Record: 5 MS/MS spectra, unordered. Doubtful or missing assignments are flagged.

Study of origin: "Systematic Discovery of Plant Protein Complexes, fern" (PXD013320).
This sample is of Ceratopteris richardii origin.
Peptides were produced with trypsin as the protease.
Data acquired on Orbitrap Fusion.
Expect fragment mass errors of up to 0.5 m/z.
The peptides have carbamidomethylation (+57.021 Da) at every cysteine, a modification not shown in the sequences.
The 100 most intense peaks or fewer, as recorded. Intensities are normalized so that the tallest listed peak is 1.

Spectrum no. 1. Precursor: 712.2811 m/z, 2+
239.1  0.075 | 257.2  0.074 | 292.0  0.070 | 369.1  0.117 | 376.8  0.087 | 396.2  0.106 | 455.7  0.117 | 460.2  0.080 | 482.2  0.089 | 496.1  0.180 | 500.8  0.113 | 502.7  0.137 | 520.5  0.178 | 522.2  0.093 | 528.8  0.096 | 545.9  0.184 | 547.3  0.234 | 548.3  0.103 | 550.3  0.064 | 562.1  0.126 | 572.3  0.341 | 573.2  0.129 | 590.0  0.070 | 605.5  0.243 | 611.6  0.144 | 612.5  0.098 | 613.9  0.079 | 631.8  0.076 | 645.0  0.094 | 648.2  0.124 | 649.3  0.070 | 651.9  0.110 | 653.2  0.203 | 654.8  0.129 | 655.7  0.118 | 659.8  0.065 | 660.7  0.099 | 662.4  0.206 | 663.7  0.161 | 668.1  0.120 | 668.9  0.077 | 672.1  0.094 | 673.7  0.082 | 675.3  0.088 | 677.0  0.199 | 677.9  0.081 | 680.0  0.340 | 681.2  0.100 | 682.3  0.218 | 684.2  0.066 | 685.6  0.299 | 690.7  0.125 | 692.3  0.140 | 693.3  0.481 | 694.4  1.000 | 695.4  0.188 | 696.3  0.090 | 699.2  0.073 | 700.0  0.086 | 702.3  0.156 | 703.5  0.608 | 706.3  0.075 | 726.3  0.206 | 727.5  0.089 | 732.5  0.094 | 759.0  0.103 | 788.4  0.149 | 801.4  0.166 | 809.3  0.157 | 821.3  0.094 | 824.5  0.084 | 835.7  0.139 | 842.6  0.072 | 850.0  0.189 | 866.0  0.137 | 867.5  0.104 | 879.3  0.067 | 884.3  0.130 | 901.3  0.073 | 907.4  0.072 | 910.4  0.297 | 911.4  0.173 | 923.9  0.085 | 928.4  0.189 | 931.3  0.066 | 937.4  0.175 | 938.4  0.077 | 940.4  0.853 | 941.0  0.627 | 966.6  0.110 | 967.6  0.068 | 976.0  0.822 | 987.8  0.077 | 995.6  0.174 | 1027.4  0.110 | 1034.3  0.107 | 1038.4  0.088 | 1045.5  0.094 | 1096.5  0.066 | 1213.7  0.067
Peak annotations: -
Proposed sequence: unidentified

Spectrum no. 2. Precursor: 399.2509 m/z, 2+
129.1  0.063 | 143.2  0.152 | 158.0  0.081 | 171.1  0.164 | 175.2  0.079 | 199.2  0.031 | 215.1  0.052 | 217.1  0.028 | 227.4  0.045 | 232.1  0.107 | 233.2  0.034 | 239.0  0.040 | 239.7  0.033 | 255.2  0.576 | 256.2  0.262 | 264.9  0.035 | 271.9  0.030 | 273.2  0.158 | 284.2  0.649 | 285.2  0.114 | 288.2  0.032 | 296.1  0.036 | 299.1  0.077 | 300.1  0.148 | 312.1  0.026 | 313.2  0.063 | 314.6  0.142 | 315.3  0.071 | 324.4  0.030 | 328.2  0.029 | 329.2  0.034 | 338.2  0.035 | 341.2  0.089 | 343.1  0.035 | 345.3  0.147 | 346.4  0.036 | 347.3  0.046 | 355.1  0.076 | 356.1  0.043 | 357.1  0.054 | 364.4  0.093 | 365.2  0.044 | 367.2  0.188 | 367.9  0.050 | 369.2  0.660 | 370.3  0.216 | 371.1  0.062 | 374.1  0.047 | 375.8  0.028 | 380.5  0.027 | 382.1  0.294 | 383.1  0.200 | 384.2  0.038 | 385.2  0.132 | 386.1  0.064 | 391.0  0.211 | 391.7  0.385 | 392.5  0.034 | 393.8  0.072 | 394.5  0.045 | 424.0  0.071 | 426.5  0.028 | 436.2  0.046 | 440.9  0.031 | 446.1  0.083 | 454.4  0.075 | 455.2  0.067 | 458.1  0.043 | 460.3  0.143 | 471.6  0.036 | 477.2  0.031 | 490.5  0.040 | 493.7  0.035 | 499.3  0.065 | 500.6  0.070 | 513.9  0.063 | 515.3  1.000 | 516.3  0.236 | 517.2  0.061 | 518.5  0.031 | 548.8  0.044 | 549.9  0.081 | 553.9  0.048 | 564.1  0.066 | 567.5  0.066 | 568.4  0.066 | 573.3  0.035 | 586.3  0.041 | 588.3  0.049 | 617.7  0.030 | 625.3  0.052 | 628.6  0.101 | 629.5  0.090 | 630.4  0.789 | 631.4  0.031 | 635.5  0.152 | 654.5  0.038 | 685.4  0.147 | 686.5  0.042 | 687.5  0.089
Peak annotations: -
Proposed sequence: unidentified

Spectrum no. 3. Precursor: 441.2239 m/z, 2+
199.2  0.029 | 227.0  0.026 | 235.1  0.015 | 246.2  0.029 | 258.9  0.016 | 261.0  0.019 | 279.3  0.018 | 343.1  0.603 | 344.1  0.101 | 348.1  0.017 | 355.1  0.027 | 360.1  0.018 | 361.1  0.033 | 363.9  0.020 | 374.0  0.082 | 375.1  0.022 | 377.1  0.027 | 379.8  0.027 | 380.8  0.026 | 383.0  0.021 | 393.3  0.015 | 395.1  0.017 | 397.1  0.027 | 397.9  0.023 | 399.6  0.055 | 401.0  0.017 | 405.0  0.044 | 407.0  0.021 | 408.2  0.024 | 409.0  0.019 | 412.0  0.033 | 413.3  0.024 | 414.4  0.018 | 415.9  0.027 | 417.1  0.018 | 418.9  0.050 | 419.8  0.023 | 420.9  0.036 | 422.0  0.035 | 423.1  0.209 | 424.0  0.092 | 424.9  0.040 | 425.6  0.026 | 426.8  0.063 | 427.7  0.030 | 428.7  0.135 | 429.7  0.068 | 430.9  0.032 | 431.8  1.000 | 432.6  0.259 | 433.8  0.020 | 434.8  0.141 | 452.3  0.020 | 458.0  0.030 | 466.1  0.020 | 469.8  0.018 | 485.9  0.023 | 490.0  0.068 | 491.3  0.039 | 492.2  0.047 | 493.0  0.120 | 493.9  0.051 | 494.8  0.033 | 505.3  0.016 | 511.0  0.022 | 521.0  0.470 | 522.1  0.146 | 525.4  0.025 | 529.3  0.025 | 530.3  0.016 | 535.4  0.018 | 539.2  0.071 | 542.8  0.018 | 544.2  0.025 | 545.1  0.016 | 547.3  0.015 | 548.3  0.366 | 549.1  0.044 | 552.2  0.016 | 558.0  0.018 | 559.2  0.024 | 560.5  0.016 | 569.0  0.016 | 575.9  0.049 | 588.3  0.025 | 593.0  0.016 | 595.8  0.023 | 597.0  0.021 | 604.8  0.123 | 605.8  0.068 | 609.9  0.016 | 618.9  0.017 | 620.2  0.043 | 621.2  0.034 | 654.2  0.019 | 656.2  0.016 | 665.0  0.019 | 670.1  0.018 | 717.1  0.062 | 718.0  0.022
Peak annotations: 246.2 (y2), 343.1 (y3), 539.2 (b4), 374.0 (b3-H2O), 521.0 (b4-H2O), 431.8 (prec-H2O++), 375.1 (b3-H2O isotope), 522.1 (b4-H2O isotope)
Proposed sequence: EFDFPVK
Confidence: 60%
Next best: another sequence or form, 40%

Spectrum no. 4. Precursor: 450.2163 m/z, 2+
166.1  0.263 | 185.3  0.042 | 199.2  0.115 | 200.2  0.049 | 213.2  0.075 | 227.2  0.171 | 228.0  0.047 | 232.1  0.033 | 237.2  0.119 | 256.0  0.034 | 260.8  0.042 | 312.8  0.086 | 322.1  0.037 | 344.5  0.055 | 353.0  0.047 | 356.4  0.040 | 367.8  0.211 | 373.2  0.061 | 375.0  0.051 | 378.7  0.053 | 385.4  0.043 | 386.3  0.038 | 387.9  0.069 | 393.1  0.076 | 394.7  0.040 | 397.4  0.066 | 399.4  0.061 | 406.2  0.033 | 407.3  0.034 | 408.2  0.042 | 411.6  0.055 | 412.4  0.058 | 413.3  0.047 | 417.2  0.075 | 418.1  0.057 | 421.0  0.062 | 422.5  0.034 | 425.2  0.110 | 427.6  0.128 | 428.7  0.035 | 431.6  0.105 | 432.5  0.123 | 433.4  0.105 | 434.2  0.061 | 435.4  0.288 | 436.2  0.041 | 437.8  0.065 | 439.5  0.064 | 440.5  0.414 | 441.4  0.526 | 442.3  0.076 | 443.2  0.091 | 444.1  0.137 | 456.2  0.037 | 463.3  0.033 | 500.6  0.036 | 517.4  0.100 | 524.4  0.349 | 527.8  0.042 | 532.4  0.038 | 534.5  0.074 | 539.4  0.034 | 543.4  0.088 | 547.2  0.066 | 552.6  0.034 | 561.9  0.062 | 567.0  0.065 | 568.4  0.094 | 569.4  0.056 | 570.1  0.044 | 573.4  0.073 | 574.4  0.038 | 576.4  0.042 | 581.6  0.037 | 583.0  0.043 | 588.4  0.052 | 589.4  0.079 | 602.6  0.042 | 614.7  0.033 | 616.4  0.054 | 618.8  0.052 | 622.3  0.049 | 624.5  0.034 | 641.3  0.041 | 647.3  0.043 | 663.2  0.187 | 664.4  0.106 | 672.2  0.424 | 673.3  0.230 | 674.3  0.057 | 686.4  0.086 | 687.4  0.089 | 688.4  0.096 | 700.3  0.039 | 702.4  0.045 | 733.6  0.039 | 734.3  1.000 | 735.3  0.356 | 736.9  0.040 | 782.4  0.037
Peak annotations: -
Proposed sequence: not identified

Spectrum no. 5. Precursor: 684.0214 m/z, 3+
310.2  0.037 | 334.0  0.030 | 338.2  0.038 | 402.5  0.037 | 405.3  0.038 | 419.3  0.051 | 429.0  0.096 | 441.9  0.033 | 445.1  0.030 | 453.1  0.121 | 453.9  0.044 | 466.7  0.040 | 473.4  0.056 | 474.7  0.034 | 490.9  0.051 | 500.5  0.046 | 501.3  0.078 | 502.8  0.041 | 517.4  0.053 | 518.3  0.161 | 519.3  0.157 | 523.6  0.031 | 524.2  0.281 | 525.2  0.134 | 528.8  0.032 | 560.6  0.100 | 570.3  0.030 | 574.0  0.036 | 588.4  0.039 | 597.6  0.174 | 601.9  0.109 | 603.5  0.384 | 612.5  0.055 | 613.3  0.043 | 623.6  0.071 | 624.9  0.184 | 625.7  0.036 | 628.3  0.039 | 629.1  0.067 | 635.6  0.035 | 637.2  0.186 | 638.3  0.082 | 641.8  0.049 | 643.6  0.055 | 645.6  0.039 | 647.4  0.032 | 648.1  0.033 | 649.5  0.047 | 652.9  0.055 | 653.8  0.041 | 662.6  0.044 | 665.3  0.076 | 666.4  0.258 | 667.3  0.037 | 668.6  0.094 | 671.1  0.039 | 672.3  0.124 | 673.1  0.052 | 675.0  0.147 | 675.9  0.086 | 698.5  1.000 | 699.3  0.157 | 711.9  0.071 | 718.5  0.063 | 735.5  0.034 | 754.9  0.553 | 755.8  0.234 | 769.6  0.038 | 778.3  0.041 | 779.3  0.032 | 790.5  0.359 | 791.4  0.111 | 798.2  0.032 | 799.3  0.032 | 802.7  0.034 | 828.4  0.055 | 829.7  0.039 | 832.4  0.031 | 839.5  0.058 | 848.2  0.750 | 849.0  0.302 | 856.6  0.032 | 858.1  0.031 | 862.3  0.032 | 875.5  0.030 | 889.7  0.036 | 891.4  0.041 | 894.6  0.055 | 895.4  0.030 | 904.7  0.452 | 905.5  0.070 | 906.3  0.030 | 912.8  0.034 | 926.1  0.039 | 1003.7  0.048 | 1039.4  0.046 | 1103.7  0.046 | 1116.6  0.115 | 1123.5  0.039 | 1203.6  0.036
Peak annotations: 560.6 (y10++), 624.9 (y11++), 698.5 (y12++), 754.9 (y13++), 790.5 (y14++), 848.2 (y15++), 904.7 (y16++), 603.5 (y16+++), 453.1 (b4-H2O), 524.2 (b5-H2O or b9++)
Proposed sequence: ELIDALFEDLSAPDAFKR
Confidence: 99%
Formula: C93H144N22O30
Mass error: +0.2 ppm
Cleavages seen: 7 of 17